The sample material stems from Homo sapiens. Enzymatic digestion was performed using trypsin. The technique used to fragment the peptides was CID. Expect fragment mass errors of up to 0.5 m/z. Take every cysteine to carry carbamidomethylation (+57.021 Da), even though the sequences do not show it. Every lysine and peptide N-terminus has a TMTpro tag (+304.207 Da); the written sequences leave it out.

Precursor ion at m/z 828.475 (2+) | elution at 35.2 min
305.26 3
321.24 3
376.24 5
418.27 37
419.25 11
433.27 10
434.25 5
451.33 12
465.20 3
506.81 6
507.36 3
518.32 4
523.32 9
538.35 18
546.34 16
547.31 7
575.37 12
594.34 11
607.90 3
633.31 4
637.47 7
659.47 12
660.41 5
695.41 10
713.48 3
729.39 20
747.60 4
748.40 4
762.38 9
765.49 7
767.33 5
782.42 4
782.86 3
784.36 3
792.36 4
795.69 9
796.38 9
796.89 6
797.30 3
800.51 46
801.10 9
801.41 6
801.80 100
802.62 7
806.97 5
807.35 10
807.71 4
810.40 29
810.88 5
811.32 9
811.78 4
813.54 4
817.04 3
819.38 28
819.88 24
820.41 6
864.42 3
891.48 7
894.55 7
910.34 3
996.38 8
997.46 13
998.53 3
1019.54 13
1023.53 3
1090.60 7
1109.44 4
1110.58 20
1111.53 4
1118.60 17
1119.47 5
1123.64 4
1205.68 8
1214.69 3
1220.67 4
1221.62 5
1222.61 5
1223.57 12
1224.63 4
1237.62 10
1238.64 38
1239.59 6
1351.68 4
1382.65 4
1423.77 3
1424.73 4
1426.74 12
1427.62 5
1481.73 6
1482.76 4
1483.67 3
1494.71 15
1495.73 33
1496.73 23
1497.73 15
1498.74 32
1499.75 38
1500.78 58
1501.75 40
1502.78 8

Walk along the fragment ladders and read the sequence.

Precursor m/z = 828.475, charge = 2+, neutral mass = 1654.935 Da.

Starting from water plus a proton (19.018), the y series reads from the C-terminus:
y1 451.33: +432.31 = K(+304.21)
y2 538.35: +87.02 = S
y3 637.47: +99.12 = V
y4 765.49: +128.02 = Q
y5 894.55: +129.06 = E
y6 1023.53: +128.98 = E
y7 1110.58: +87.05 = S
y8 1238.64: +128.06 = Q
Delta (MH+ - last y): 417.30 = L/I with the terminal +304.21

Starting from a proton (1.007), the b series reads from the N-terminus:
b1 418.27: +417.26 = L/I with the terminal +304.21
b2 546.34: +128.07 = Q
b3 633.31: +86.97 = S
b4 762.38: +129.07 = E
b5 891.48: +129.10 = E
b6 1019.54: +128.06 = Q
b7 1118.60: +99.06 = V
b8 1205.68: +87.08 = S
From the final b ion to the full peptide (MH+, water subtracted): 432.25 = K(+304.21)

Peptide matched to the spectrum: LQSEEQVSK, computed mass 1654.939 Da. Caveat: nothing in these steps tells L from I.

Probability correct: 0.99
Annotation: 418.27 (b(1)), 419.25 (b(1) isotope), 433.27 (y(1)-H2O), 451.33 (y(1)), 518.32 (a(2)), 538.35 (y(2)), 546.34 (b(2)), 547.31 (b(2) isotope), 633.31 (b(3)), 637.47 (y(3)), 762.38 (b(4)), 765.49 (y(4)), 819.38 (p-H2O 2+), 891.48 (b(5)), 894.55 (y(5)), 1019.54 (b(6)), 1023.53 (y(6)), 1090.60 (a(7)), 1110.58 (y(7)), 1111.53 (y(7) isotope), 1118.60 (b(7)), 1119.47 (b(7) isotope), 1205.68 (b(8)), 1220.67 (y(8)-H2O), 1221.62 (y(8)-NH3), 1238.64 (y(8)), 1239.59 (y(8) isotope)